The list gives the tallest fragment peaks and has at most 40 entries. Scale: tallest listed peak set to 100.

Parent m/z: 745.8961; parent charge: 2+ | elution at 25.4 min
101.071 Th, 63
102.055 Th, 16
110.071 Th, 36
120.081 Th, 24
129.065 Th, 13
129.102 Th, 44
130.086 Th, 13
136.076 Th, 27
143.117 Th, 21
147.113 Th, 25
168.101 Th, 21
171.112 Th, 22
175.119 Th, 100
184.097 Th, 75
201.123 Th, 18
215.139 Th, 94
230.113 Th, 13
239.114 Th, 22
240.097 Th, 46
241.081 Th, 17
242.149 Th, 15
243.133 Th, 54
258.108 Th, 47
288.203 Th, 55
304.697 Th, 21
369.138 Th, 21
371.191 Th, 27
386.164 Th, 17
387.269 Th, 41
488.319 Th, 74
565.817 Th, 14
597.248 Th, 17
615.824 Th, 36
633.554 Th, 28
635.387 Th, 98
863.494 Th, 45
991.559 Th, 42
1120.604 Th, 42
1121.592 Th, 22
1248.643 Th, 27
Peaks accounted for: 175.119 -> y1, 635.387 -> y5, 215.139 -> a2, 488.319 -> y4, 101.071 -> imm(Q), 288.203 -> y2, 243.133 -> b2, 258.108 -> internal EQ, 240.097 -> internal EQ-H2O, 863.494 -> y6, 991.559 -> y7, 1120.604 -> y8, 387.269 -> y3, 615.824 -> y9-H2O++, 1248.643 -> y9, 371.191 -> b3, 120.081 -> imm(F), 201.123 -> internal TV, 386.164 -> internal QEQ, 102.055 -> imm(E), 230.113 -> internal EQ-CO
Rank 1: IEQEQK[Succinyl]FTVIR (confidence 99%)
Mods: succinylation on K6; Molecular formula: C66H107N17O22; Theoretical neutral mass: 1489.7777 Da; Share of listed intensity explained: 67%; Bond coverage: 9 of 10; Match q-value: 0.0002; Residues the ladder does not order: I1-E2

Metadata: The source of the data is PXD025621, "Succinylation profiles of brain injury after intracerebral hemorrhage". Biological source: Mus musculus. Experimental condition: strain: C57BL/6; material: brain tissue; treatment: sham (saline injection); time: 3 days after surgery; extract: succinyllysine-enriched peptides. Proteolysis was carried out with trypsin. Spectra from Q Exactive HF, fragmentation method HCD.